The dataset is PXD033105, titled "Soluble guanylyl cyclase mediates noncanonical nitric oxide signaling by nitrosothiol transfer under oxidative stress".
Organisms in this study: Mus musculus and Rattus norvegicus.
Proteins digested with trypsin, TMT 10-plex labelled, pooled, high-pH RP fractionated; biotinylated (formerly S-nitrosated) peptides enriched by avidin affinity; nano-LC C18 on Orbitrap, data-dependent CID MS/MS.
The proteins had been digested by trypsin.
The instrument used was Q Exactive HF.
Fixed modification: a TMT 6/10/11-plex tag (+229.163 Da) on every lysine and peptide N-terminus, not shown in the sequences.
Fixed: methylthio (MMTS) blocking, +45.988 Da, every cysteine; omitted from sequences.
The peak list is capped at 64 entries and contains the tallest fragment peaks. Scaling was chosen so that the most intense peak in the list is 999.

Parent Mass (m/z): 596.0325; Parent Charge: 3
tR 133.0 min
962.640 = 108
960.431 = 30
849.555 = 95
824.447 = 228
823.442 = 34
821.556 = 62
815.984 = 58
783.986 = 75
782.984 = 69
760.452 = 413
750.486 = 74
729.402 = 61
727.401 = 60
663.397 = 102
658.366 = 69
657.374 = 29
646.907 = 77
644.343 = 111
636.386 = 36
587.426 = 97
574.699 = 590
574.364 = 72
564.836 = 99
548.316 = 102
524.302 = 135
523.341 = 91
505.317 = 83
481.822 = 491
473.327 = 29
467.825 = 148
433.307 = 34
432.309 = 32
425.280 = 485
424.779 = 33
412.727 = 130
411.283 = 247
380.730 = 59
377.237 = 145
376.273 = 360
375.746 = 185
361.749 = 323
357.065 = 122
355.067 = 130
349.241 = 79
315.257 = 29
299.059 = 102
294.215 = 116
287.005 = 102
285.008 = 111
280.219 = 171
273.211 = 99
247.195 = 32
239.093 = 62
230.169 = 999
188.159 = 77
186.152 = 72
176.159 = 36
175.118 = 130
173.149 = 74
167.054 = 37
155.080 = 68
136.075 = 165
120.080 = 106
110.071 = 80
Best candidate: KYVIPGM[+15.9949]FK
Conf.: 99%
Mods: oxidation on M7; Formula: C77[13C]12H143N14[15N]3O18S; Share of listed intensity explained: 57%; Bonds covered: 7 of 8; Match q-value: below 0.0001; From protein: Cytoplasmic aconitate hydratase (Aco1, Q63270); Species: Rattus norvegicus; Measured neutral mass: 1785.076 Da
Interpreted peaks:
ion	m/z
cleaved tag	230.169
parent-CH4SO^3+	574.699
b4^2+	481.822
b3^2+	425.280
y5-CH4SO	760.452
y1	376.273
y5	824.447
b2^2+	375.746
imm. Y	136.075
y5^2+	412.727
b1^2+	294.215
b4	962.640
imm. F	120.080
y4-CH4SO	663.397
b1	587.426
b3	849.555
y2	523.341
b2	750.486
a3	821.556
y4	727.401
y5-CH4SO^2+	380.730